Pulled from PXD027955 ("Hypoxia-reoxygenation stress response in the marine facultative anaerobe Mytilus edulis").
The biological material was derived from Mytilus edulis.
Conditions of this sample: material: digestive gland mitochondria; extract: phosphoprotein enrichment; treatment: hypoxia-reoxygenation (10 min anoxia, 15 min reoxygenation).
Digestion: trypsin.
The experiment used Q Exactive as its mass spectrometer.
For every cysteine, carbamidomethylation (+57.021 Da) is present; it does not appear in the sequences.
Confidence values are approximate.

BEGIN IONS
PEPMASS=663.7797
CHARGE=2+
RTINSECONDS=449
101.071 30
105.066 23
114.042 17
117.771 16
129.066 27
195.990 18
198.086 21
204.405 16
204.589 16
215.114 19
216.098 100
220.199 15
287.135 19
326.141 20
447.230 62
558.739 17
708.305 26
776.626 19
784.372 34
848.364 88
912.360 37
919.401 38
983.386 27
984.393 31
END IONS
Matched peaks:
ion	m/z
a2	101.071
b2	129.066
b3-H2O	198.086
b3	216.098
int(ASQ)	287.135
b4-H2O	326.141
y4	447.230
y6	708.305
y8-CH4SO	848.364
y8	912.360
y9-CH4SO	919.401
y9	983.386
y9 isotope	984.393
Assignment: GASQAGM(ox)NM(ox)GNTR (confidence 99%)
Mods: oxidation on M7 and oxidation on M9 | Formula: C48H83N19O21S2 | Calculated mass: 1325.5452 Da | Bond coverage: 6 of 12 | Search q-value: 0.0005 | Protein match: Transgelin (MEDL_38636, A0A8S3T4M4) | Measured neutral mass: 1325.545 Da